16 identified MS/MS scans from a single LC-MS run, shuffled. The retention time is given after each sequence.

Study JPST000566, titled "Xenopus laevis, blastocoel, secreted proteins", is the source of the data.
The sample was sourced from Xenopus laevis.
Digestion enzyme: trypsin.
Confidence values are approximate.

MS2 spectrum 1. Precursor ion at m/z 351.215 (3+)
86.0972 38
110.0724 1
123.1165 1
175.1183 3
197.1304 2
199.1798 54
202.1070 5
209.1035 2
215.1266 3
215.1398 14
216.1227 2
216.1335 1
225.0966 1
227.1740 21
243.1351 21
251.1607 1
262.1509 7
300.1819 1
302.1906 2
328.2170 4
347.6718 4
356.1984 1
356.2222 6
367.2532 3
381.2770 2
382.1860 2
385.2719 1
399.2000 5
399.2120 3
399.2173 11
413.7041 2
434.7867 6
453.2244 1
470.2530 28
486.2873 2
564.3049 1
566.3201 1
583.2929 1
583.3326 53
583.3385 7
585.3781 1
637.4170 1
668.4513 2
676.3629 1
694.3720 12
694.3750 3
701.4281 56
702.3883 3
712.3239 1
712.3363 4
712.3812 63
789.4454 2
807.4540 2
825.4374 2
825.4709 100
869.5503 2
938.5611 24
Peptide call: LLIELAHSR [firm]
What each peak is:
175.12 → y1+
262.15 → y2+
399.21 → y3+
470.25 → y4+
583.33 → y5+
712.38 → y6+
825.47 → y7+
938.56 → y8+
227.17 → b2+
382.19 → y3-NH3+
453.22 → y4-NH3+
566.32 → y5-NH3+
694.37 → y6-H2O+
347.67 → y6-H2O++
807.45 → y7-H2O+
199.18 → a2+
209.10 → internal AH
215.14 → internal IE-CO
225.10 → internal HS
243.14 → internal IE
356.22 → internal LIE
86.10 → imm L/I
110.07 → imm H
Eluted at 136.8 min

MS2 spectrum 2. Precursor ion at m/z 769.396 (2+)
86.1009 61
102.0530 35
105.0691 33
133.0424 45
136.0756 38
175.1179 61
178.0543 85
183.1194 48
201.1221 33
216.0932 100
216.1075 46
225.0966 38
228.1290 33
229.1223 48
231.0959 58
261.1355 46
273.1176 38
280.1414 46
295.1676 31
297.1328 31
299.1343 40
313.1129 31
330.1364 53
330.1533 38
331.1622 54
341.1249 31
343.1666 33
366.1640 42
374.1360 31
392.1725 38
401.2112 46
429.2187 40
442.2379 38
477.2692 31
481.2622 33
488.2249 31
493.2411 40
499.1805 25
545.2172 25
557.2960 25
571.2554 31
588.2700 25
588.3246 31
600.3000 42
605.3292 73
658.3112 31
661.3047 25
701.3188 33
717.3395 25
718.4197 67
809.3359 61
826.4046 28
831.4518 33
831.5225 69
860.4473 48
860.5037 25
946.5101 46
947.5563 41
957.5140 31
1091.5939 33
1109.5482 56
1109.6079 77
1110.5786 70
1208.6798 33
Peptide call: SQNVYDILLTTDR [good]
What each peak is:
175.12 → y1+
605.33 → y5+
718.42 → y6+
831.52 → y7+
946.51 → y8+
1109.61 → y9+
1208.68 → y10+
216.09 → b2+
330.14 → b3+
429.22 → b4+
273.12 → y2-NH3+
588.32 → y5-NH3+
1091.59 → y9-H2O+
717.34 → y12-NH3++
313.11 → b3-NH3+
136.08 → imm Y
Eluted at 143.6 min

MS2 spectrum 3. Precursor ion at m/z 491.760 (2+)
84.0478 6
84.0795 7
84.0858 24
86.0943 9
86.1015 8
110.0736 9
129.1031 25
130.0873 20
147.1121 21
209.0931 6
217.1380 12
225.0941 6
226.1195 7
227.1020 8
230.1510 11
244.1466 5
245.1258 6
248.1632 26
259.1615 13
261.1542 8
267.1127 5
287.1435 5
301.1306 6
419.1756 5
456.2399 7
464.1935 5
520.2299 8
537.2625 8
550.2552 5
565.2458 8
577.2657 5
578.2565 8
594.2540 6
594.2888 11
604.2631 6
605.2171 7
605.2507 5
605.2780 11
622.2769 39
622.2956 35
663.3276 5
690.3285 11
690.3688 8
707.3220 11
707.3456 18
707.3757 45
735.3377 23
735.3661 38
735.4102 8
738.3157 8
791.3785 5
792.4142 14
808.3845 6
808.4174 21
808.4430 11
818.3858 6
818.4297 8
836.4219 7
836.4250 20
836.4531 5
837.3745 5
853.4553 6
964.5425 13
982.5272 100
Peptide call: RFC[Carbamidomethyl]TGLTK [firm]
What each peak is:
147.11 → y1+
248.16 → y2+
464.19 → b3+
565.25 → b4+
622.28 → b5+
735.37 → b6+
836.42 → b7+
129.10 → y1-H2O+
130.09 → y1-NH3+
230.15 → y2-H2O+
808.42 → y7-H2O+
287.14 → b2-NH3+
604.26 → b5-H2O+
605.25 → b5-NH3+
818.39 → b7-H2O+
537.26 → a4+
594.29 → a5+
707.38 → a6+
982.53 → p+
84.08 → imm K-NH3
86.09 → imm L/I
Eluted at 119.1 min

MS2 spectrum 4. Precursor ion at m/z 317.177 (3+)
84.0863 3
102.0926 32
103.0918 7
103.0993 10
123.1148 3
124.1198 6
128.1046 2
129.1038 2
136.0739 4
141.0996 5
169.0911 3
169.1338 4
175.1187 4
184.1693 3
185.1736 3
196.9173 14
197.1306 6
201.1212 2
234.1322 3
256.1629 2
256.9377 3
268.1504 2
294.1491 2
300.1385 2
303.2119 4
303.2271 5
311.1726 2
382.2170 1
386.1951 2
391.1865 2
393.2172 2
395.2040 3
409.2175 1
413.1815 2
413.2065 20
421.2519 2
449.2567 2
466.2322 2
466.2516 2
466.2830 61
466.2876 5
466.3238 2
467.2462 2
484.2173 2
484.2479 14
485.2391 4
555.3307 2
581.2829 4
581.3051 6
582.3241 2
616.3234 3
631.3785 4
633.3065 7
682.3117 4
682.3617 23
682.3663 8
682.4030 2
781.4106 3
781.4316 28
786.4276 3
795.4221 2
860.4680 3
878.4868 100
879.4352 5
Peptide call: APVTDYKR [firm]
What each peak is:
175.12 → y1+
303.21 → y2+
466.28 → y3+
581.31 → y4+
682.36 → y5+
781.41 → y6+
878.49 → y7+
169.09 → b2+
484.25 → b5+
449.26 → y3-NH3+
382.22 → y6-H2O++
860.47 → y7-H2O+
466.23 → b5-H2O+
141.10 → a2+
311.17 → p-H2O+++
169.13 → internal PV-CO
197.13 → internal PV
201.12 → internal VT
413.21 → internal PVTD
136.07 → imm Y
Eluted at 112.2 min

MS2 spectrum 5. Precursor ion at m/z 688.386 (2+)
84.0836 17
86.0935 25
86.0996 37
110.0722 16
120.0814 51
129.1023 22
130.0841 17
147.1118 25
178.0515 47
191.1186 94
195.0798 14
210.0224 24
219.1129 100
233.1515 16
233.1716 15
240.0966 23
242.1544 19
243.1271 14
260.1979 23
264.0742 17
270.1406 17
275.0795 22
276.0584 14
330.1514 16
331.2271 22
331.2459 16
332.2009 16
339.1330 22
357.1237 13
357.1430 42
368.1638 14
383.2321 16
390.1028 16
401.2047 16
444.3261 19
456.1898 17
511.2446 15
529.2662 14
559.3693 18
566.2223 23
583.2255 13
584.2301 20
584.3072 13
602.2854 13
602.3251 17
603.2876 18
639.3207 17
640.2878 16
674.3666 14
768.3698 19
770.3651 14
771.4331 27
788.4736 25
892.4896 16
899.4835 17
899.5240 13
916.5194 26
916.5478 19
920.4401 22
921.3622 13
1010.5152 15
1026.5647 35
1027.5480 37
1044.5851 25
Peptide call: AFIQQQTDLAIK [firm]
What each peak is:
147.11 → y1+
260.20 → y2+
331.23 → y3+
444.33 → y4+
559.37 → y5+
788.47 → y7+
916.52 → y8+
1044.59 → y9+
219.11 → b2+
332.20 → b3+
129.10 → y1-H2O+
130.08 → y1-NH3+
771.43 → y7-NH3+
899.48 → y8-NH3+
1026.56 → y9-H2O+
1027.55 → b9-H2O+
191.12 → a2+
242.15 → internal IQ
401.20 → internal TDLA
84.08 → imm K-NH3
86.09 → imm L/I
120.08 → imm F
Eluted at 137.4 min

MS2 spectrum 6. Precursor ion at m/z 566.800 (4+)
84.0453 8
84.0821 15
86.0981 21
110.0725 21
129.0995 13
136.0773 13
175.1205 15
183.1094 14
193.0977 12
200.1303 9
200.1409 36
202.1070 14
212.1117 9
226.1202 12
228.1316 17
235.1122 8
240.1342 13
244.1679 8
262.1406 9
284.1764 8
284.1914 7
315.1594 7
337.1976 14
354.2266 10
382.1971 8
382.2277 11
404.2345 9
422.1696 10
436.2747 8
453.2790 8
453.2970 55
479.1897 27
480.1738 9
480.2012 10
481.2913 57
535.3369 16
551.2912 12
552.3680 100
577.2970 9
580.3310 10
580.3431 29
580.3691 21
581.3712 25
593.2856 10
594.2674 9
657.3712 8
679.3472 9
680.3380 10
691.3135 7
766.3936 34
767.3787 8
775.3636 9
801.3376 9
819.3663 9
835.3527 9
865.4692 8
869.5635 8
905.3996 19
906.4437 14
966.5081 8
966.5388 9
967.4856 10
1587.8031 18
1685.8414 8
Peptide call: RPGAVVPPDGSAGHTVSQFTQR [firm]
What each peak is:
175.12 → y1+
404.23 → y3+
551.29 → y4+
679.35 → y5+
766.39 → y6+
865.47 → y7+
966.51 → y8+
1587.80 → y15+
382.23 → b4+
481.29 → b5+
580.37 → b6+
183.11 → b4-NH3++
354.23 → a4+
453.30 → a5+
552.37 → a6+
226.12 → internal PGA
84.05 → imm Q-NH3
110.07 → imm H
Eluted at 135.0 min

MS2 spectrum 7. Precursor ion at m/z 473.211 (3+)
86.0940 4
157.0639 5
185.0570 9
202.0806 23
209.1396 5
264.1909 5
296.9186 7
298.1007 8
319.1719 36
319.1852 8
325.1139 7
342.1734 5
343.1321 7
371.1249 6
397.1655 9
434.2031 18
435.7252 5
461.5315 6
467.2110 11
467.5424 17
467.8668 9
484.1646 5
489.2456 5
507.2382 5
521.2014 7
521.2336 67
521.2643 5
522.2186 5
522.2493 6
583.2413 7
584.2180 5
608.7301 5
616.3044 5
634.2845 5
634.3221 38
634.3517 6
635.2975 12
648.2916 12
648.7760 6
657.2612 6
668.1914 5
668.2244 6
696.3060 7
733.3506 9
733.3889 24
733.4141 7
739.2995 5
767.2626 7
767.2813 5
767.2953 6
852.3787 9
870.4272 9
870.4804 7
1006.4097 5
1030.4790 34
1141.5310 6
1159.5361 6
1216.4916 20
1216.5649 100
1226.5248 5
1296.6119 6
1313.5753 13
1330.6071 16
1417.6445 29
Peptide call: SNGEC[Carbamidomethyl]HVLSDSGR [firm]
What each peak is:
319.17 → y3+
434.20 → y4+
521.23 → y5+
634.32 → y6+
733.39 → y7+
870.43 → y8+
435.73 → y8++
1030.48 → y9+
1159.54 → y10+
1216.56 → y11+
1330.61 → y12+
202.08 → b2+
343.13 → b6++
616.30 → y6-H2O+
507.24 → y9-NH3++
1141.53 → y10-H2O+
1313.58 → y12-NH3+
657.26 → y12-NH3++
185.06 → b2-NH3+
371.12 → b4-NH3+
668.22 → b6-NH3+
767.28 → b7-NH3+
1226.52 → b12-NH3+
467.21 → p-H2O+++
467.54 → p-NH3+++
298.10 → internal C[Carbamidomethyl]H
397.17 → internal C[Carbamidomethyl]HV
484.16 → internal GEC[Carbamidomethyl]H
86.09 → imm L/I
Eluted at 117.5 min

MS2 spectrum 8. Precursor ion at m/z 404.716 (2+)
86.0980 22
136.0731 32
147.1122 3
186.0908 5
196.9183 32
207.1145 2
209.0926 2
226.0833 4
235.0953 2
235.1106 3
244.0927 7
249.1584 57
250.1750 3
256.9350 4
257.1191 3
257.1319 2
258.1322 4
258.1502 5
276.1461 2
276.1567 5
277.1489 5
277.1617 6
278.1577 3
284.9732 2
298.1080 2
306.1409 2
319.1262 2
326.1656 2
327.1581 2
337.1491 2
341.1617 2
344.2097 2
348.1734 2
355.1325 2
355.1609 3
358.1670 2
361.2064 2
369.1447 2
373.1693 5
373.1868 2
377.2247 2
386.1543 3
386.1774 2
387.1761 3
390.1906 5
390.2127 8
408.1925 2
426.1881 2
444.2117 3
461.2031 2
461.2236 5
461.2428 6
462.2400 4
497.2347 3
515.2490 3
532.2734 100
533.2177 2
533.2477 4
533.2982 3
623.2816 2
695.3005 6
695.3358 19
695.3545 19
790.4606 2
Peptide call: LYAANEK [firm]
What each peak is:
147.11 → y1+
276.16 → y2+
390.19 → y3+
461.24 → y4+
532.27 → y5+
695.34 → y6+
348.17 → y6++
277.15 → b2+
258.15 → y2-H2O+
373.17 → y3-NH3+
444.21 → y4-NH3+
258.13 → y5-NH3++
515.25 → b5-H2O+
249.16 → a2+
186.09 → internal AN
207.11 → internal YA-CO
226.08 → internal NE-H2O
235.11 → internal YA
244.09 → internal NE
306.14 → internal YAA
86.10 → imm L/I
136.07 → imm Y
Eluted at 66.3 min

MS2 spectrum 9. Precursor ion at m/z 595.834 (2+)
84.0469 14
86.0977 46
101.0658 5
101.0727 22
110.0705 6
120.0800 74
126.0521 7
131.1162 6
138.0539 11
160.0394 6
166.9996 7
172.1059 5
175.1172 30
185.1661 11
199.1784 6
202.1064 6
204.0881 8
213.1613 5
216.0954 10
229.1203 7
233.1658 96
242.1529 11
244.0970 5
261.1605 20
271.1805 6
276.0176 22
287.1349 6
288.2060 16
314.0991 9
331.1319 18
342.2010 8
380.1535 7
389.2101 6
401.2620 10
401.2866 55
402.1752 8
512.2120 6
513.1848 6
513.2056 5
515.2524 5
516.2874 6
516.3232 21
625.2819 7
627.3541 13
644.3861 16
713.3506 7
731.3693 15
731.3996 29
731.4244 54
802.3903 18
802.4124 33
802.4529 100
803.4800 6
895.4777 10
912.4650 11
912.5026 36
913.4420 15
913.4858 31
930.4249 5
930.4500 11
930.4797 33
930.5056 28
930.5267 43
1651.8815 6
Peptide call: FLQASQDLLR [firm]
What each peak is:
175.12 → y1+
288.21 → y2+
401.29 → y3+
516.32 → y4+
644.39 → y5+
731.40 → y6+
802.45 → y7+
930.51 → y8+
261.16 → b2+
389.21 → b3+
271.18 → y2-NH3+
627.35 → y5-NH3+
912.50 → y8-H2O+
913.49 → y8-NH3+
233.17 → a2+
216.10 → internal SQ
229.12 → internal DL
242.15 → internal LQ
244.10 → internal QD
287.13 → internal QAS
331.13 → internal SQD
342.20 → internal DLL
84.05 → imm Q-NH3
86.10 → imm L/I
101.07 → imm Q
120.08 → imm F
Eluted at 138.3 min

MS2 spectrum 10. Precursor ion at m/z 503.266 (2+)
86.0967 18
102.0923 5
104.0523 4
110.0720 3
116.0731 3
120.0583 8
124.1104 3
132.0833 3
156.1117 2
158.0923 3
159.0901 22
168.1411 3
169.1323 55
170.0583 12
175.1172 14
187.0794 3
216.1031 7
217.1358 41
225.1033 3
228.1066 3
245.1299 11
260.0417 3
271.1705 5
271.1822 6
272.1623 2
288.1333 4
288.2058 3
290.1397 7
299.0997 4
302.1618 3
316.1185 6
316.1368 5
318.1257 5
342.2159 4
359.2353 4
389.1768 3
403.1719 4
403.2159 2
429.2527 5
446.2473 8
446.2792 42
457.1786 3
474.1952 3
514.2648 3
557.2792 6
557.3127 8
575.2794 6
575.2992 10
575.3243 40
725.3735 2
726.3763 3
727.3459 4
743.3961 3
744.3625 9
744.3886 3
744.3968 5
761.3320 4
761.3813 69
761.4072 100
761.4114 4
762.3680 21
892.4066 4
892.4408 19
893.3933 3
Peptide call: LMWESAIR [firm]
What each peak is:
175.12 → y1+
288.21 → y2+
359.24 → y3+
446.28 → y4+
575.32 → y5+
761.38 → y6+
892.44 → y7+
245.13 → b2+
158.09 → y1-NH3+
271.18 → y2-NH3+
342.22 → y3-NH3+
429.25 → y4-NH3+
557.31 → y5-H2O+
743.40 → y6-H2O+
744.36 → y6-NH3+
217.14 → a2+
403.22 → a3+
272.16 → internal SAI
318.13 → internal MW
474.20 → internal WESA
86.10 → imm L/I
104.05 → imm M
159.09 → imm W
Eluted at 139.0 min

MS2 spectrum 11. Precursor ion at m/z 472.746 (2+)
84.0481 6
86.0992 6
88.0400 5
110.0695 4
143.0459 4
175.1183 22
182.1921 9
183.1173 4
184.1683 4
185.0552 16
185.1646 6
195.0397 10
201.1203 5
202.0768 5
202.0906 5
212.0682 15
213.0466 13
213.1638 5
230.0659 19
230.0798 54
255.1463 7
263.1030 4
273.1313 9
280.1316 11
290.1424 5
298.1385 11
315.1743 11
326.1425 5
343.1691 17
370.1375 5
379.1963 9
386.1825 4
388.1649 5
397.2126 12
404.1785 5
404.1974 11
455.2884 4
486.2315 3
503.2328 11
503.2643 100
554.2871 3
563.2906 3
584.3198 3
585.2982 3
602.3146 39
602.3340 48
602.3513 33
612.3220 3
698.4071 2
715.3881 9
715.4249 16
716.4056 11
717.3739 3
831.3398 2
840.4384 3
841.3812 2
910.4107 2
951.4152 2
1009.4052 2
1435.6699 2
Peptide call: DNIVVNDR [firm]
What each peak is:
175.12 → y1+
290.14 → y2+
404.20 → y3+
503.26 → y4+
602.33 → y5+
715.42 → y6+
230.08 → b2+
343.17 → b3+
273.13 → y2-NH3+
386.18 → y3-H2O+
486.23 → y4-NH3+
584.32 → y5-H2O+
585.30 → y5-NH3+
698.41 → y6-NH3+
212.07 → b2-H2O+
213.05 → b2-NH3+
326.14 → b3-NH3+
88.04 → a1+
202.08 → a2+
315.17 → a3+
185.16 → internal IV-CO
213.16 → internal IV
86.10 → imm L/I
Eluted at 125.3 min

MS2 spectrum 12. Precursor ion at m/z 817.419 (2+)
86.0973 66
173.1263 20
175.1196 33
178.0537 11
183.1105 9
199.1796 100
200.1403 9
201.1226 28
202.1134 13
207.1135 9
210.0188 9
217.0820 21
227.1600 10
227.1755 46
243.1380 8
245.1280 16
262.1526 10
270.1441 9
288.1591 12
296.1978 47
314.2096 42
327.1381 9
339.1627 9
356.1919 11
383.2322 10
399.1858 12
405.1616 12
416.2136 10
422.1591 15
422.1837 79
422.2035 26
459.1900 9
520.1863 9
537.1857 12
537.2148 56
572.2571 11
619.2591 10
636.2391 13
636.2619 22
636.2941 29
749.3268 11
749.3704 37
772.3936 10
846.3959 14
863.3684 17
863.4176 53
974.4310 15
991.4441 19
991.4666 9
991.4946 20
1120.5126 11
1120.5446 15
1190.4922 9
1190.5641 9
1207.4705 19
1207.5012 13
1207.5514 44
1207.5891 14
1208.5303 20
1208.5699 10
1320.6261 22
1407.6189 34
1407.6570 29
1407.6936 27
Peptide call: LISLSEQNLVDC[Carbamidomethyl]SR [firm]
What each peak is:
175.12 → y1+
262.15 → y2+
422.18 → y3+
537.21 → y4+
749.37 → y6+
863.42 → y7+
991.47 → y8+
1120.51 → y9+
1207.55 → y10+
1320.63 → y11+
1407.66 → y12+
227.18 → b2+
314.21 → b3+
245.13 → y2-NH3+
405.16 → y3-NH3+
520.19 → y4-NH3+
619.26 → y5-NH3+
974.43 → y8-NH3+
296.20 → b3-H2O+
199.18 → a2+
173.13 → internal IS-CO
183.11 → internal IS-H2O
201.12 → internal IS
217.08 → internal SE
270.14 → internal SLS-H2O
288.16 → internal SLS
356.19 → internal QNL
459.19 → internal SEQN
86.10 → imm L/I
1208.57 → y10+ iso1
Eluted at 139.0 min

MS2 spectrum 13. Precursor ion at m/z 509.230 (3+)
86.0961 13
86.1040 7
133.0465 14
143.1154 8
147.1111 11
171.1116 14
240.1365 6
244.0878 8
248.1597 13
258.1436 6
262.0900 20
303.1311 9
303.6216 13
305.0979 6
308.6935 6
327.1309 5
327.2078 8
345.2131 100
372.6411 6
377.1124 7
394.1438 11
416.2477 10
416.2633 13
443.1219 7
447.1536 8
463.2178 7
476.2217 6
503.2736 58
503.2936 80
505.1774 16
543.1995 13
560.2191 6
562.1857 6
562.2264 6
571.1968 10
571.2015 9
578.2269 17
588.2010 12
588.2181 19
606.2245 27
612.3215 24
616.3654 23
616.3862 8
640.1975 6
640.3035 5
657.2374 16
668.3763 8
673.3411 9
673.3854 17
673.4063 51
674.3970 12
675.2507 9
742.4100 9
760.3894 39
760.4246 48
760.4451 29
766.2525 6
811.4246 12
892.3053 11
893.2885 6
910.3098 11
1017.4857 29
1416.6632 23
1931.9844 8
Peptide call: TC[Carbamidomethyl]DQTC[Carbamidomethyl]SGISAPTK [firm]
What each peak is:
147.11 → y1+
248.16 → y2+
345.21 → y3+
416.25 → y4+
503.27 → y5+
616.37 → y6+
308.69 → y6++
673.39 → y7+
760.42 → y8+
262.09 → b2+
377.11 → b3+
505.18 → b4+
606.22 → b5+
766.25 → b6+
910.31 → b8+
327.21 → y3-H2O+
742.41 → y8-H2O+
588.20 → b5-H2O+
892.31 → b8-H2O+
893.29 → b8-NH3+
578.23 → a5+
143.12 → internal GI-CO
171.11 → internal GI
240.14 → internal SGI-H2O
244.09 → internal DQ
258.14 → internal SGI
86.10 → imm L/I
133.05 → imm C(cam)
674.40 → y7+ iso1
Eluted at 124.4 min

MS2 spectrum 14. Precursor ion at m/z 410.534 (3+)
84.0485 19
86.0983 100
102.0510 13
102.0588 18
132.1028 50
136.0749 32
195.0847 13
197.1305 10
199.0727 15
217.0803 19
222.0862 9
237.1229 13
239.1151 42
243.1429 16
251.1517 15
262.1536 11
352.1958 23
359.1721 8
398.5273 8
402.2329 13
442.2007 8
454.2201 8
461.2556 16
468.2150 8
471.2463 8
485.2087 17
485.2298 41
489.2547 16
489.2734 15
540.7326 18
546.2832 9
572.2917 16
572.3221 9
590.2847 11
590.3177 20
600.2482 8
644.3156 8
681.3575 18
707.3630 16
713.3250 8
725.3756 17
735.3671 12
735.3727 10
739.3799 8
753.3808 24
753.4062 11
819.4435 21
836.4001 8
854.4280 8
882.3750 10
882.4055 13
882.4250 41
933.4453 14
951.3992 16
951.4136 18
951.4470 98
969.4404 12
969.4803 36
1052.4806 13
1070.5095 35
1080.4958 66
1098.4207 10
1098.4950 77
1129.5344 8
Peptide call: THLHTYESEI [firm]
What each peak is:
132.10 → y1+
239.12 → b2+
352.20 → b3+
489.25 → b4+
590.32 → b5+
753.38 → b6+
882.41 → b7+
969.44 → b8+
485.23 → b8++
1098.50 → b9+
243.14 → y2-H2O+
471.25 → b4-H2O+
572.29 → b5-H2O+
735.37 → b6-H2O+
951.45 → b8-H2O+
1080.50 → b9-H2O+
540.73 → b9-H2O++
725.38 → a6+
854.43 → a7+
1070.51 → a9+
199.07 → internal ES-H2O
217.08 → internal ES
251.15 → internal HL
86.10 → imm L/I
102.06 → imm E
136.07 → imm Y
Eluted at 133.6 min

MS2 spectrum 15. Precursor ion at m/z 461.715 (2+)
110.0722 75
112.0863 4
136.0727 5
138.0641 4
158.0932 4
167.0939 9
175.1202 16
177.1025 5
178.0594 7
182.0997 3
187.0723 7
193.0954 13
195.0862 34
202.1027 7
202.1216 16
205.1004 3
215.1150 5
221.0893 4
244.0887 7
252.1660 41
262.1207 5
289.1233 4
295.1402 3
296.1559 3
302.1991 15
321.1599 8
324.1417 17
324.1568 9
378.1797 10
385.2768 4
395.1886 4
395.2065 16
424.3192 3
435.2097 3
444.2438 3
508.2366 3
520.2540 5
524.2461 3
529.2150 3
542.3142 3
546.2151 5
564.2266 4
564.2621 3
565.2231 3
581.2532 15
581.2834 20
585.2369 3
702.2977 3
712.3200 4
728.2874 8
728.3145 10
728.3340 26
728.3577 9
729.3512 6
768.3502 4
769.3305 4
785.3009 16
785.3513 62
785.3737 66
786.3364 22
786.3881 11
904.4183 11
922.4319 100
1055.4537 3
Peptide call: HGFGEGYR [firm]
What each peak is:
175.12 → y1+
395.21 → y3+
524.25 → y4+
581.25 → y5+
728.33 → y6+
785.35 → y7+
195.09 → b2+
585.24 → b6+
158.09 → y1-NH3+
321.16 → y2-NH3+
378.18 → y3-NH3+
564.23 → y5-NH3+
324.14 → b3-H2O+
167.09 → a2+
244.09 → internal GEG
262.12 → internal GFG
110.07 → imm H
112.09 → imm R-NH3
136.07 → imm Y
565.22 → y5-NH3+ iso1
Eluted at 117.8 min

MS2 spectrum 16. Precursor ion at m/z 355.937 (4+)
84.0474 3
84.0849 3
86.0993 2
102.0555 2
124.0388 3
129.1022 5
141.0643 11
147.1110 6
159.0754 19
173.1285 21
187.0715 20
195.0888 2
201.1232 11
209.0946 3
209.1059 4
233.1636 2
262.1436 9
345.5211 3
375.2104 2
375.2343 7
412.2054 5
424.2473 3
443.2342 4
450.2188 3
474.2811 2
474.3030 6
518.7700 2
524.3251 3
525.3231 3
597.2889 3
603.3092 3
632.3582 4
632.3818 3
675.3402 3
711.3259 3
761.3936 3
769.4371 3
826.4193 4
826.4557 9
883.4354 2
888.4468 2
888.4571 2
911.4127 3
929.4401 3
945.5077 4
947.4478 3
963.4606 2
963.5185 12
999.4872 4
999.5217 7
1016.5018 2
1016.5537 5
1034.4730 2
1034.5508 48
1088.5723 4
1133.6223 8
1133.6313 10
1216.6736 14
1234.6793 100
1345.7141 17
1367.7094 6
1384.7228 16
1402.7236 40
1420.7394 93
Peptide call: GETVAHGHGTVLDK [firm]
What each peak is:
147.11 → y1+
262.14 → y2+
375.23 → y3+
474.30 → y4+
632.36 → y6+
769.44 → y7+
826.46 → y8+
963.52 → y9+
1034.55 → y10+
345.52 → y10+++
1133.62 → y11+
1234.68 → y12+
187.07 → b2+
947.45 → b10+
129.10 → y1-H2O+
945.51 → y9-H2O+
1016.55 → y10-H2O+
1216.67 → y12-H2O+
1345.71 → y13-H2O+
929.44 → b10-H2O+
159.08 → a2+
1420.74 → p+
173.13 → internal TV-CO
195.09 → internal HG
201.12 → internal TV
209.11 → internal AH
84.05 → imm E-H2O
84.08 → imm K-NH3
86.10 → imm L/I
102.06 → imm E
Eluted at 115.0 min